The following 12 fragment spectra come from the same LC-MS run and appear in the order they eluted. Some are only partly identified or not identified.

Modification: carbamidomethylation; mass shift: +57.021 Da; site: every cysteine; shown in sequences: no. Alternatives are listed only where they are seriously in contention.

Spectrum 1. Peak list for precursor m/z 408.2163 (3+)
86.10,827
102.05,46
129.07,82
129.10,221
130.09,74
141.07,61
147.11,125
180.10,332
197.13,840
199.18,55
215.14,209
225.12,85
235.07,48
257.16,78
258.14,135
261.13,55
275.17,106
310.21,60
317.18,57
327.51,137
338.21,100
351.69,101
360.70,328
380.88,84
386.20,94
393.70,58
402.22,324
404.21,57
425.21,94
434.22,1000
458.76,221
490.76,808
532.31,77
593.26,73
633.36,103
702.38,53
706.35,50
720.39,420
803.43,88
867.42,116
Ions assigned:
y1 +K: 147.11
y2 +Q: 275.17
y3 +E: 404.21
y4 +K: 532.31
y5 +T: 633.36
y5^2+: 317.18
y6 +S: 720.39
y6^2+: 360.70
y7 +M(+15.99): 867.42
y7^2+: 434.22
y8^2+ +I: 490.76
y8^3+: 327.51
y1-H2O: 129.10
y1-NH3: 130.09
y2-H2O: 257.16
y2-NH3: 258.14
y3-H2O: 386.20
y6-H2O: 702.38
y6-H2O^2+: 351.69
y7-CH4SO: 803.43
y7-H2O^2+: 425.21
y8-CH4SO^2+: 458.76
b2-H2O: 225.12
b3-H2O: 338.21
a1: 102.05
a2: 215.14
precursor-H2O^3+: 402.22
M(+15.99)S internal: 235.07
IM(+15.99) internal: 261.13
immonium L/I: 86.10
Assignment: ELIM(+15.99)STKEQK
Assignment confidence: near certain
From protein: Chromosome condensation protein dpy-27 (dpy-27, P48996)
Protein's organism: Caenorhabditis elegans

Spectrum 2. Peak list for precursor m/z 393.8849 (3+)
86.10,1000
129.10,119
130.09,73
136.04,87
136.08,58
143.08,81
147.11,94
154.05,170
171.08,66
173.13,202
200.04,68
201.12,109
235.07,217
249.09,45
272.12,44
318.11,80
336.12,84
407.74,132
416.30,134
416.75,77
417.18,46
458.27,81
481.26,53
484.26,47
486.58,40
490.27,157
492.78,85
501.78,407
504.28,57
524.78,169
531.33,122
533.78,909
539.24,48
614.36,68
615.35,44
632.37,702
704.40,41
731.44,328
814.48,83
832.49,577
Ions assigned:
y1 +K: 147.11
y3 +RI: 416.30
y4 +D: 531.33
y5 +T: 632.37
y6 +V: 731.44
y7 +T: 832.49
y7^2+: 416.75
y8^2+ +M(+15.99): 490.27
y9^2+ +S: 533.78
b2 +IS: 201.12
y1-H2O: 129.10
y1-NH3: 130.09
y5-H2O: 614.36
y5-NH3: 615.35
y7-H2O: 814.48
y7-H2O^2+: 407.74
y8-CH4SO^2+: 458.27
y8-H2O^2+: 481.26
y9-CH4SO^2+: 501.78
y9-H2O^2+: 524.78
a2: 173.13
SM(+15.99) internal: 235.07
M(+15.99)T internal: 249.09
SM(+15.99)T-H2O internal: 318.11
SM(+15.99)T internal: 336.12
immonium L/I: 86.10
Assignment: ISM(+15.99)TVTDRIK
Assignment confidence: near certain
From protein: Zinc finger protein sdc-3 (sdc-3, P34706)
Protein's organism: Caenorhabditis elegans

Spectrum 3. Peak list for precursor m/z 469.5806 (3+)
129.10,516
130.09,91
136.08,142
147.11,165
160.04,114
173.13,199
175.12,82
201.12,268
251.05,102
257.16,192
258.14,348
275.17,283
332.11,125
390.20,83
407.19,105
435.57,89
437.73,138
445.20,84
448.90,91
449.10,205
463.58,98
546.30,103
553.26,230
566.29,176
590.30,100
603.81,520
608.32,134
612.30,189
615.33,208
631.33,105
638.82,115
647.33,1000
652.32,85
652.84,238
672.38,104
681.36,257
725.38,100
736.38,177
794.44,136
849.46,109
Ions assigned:
y1 +K: 147.11
y5: 608.32
y6 +Q: 736.38
y7 +L: 849.46
y9^2+ +EL: 546.30
y10^2+ +D: 603.81
y11^2+ +S: 647.33
b2 +LS: 201.12
b4 +DE: 445.20
y1-H2O: 129.10
y1-NH3: 130.09
y6-CH4SO: 672.38
y11-CH4SO^2+: 615.33
y11-NH3^2+: 638.82
a2: 173.13
precursor-H2O^3+: 463.58
SDE internal: 332.11
Assignment: LSDELLQSM(+15.99)RAK
Assignment confidence: near certain
From protein: Chromosome condensation protein dpy-27 (dpy-27, P48996)
Protein's organism: Caenorhabditis elegans

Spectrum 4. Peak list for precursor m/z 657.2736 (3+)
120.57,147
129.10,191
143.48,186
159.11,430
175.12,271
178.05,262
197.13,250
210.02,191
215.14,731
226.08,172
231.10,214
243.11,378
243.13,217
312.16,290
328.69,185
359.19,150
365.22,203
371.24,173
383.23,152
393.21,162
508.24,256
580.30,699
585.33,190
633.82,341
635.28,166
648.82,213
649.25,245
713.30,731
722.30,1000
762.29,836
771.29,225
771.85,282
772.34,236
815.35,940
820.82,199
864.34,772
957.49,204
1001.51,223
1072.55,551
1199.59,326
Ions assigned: none
Assignment: not identified

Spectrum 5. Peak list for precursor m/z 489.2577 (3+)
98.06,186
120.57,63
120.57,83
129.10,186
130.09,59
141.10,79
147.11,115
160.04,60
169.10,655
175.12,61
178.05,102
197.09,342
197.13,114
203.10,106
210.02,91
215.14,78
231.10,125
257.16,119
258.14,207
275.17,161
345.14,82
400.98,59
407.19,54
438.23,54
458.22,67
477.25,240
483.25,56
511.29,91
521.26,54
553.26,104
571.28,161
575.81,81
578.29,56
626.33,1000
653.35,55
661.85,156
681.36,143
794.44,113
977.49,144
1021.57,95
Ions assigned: none
Assignment: unknown

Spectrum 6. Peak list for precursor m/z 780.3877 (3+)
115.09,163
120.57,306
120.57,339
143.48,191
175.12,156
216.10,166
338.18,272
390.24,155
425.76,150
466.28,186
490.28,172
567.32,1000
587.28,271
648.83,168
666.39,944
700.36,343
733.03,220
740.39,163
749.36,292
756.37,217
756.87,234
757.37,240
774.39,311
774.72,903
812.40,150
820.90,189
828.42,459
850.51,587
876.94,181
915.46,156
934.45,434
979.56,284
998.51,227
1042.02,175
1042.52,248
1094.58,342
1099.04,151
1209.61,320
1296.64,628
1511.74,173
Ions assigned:
y1 +R: 175.12
y2 +Y: 338.18
y3 +K: 466.28
y4 +T: 567.32
y5 +V: 666.39
y6^2+ +L: 390.24
y7 +A: 850.51
y7^2+: 425.76
y8 +E: 979.56
y8^2+: 490.28
y9 +D: 1094.58
y10 +D: 1209.61
y11 +S: 1296.64
y11^2+: 648.83
y13 +SQ: 1511.74
y13^2+: 756.37
y15^2+ +IQ: 876.94
y16^2+ +D: 934.45
y17^2+ +K: 998.51
y18^2+ +S: 1042.02
y19^2+ +N: 1099.04
y19^3+: 733.03
b6: 587.28
b7 +I: 700.36
b8 +Q: 828.42
b9 +S: 915.46
a2: 115.09
precursor-H2O^3+: 774.39
precursor-NH3^3+: 774.72
QS internal: 216.10
y13^2+ isotope: 756.87
y13^2+ 2nd isotope: 757.37
y18^2+ isotope: 1042.52
Assignment: AANSKDIQSQSDDEALVTKYR
Assignment confidence: near certain
From protein: Mitotic chromosome and X-chromosome-associated protein mix-1 (mix-1, Q09591)
Protein's organism: Caenorhabditis elegans

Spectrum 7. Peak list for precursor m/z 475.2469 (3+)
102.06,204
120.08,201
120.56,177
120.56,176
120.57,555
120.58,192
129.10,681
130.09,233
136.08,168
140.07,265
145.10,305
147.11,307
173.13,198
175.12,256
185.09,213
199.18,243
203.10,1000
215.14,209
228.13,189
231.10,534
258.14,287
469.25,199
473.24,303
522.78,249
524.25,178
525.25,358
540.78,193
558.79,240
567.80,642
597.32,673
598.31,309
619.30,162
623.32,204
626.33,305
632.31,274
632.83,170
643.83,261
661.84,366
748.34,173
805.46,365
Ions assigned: none
Assignment: no confident match

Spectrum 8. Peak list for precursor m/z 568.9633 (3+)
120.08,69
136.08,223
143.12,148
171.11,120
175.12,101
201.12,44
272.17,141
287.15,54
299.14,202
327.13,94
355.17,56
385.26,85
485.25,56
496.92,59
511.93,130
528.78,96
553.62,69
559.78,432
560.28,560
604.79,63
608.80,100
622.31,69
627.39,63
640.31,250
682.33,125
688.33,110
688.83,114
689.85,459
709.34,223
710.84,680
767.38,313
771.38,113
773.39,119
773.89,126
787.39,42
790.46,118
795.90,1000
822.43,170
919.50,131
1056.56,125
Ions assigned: none
Assignment: none found

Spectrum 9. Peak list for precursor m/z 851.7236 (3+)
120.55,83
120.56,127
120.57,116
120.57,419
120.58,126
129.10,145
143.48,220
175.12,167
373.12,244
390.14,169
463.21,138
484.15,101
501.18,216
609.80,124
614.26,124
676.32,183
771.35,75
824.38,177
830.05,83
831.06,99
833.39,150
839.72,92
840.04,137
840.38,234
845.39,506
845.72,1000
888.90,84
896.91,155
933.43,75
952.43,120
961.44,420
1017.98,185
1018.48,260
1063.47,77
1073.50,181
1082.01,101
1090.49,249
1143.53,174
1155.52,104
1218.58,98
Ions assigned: none
Assignment: not identified

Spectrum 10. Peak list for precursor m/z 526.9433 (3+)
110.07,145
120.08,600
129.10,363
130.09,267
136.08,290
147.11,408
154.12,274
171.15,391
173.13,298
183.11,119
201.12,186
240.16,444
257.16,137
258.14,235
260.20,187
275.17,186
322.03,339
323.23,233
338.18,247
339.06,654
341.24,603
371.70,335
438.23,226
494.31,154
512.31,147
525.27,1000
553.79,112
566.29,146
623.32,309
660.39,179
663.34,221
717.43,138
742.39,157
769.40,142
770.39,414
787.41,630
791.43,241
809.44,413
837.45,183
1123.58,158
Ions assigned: none
Assignment: no confident match

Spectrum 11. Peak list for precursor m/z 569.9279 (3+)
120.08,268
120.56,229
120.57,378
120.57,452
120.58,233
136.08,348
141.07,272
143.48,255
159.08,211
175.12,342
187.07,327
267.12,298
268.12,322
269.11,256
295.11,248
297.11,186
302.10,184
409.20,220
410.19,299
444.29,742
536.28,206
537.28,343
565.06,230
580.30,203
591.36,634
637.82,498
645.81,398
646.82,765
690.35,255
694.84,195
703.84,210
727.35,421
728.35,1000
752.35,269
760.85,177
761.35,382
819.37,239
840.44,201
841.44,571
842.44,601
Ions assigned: none
Assignment: none found

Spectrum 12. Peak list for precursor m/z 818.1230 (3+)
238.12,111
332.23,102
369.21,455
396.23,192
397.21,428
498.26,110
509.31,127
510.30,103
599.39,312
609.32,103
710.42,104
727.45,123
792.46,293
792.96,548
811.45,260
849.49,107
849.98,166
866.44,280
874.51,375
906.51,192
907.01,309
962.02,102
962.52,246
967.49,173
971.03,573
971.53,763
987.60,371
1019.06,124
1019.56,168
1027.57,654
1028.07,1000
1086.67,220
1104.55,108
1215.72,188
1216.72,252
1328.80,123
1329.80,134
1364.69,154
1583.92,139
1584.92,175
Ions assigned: none
Assignment: no peptide assigned

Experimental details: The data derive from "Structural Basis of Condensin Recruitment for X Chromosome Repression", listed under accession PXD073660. Origin (species): Caenorhabditis elegans. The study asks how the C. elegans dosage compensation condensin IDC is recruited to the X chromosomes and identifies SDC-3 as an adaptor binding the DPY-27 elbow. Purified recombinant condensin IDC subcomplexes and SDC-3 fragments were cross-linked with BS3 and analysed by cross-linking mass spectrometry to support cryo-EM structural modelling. Recorded for this sample: treatment: BS3 cross-linking; dose: 0.5 mM BS3; extract: in-gel trypsin digest of cross-linked bands. Protease: trypsin. Mass spectrometer used: Orbitrap Ascend.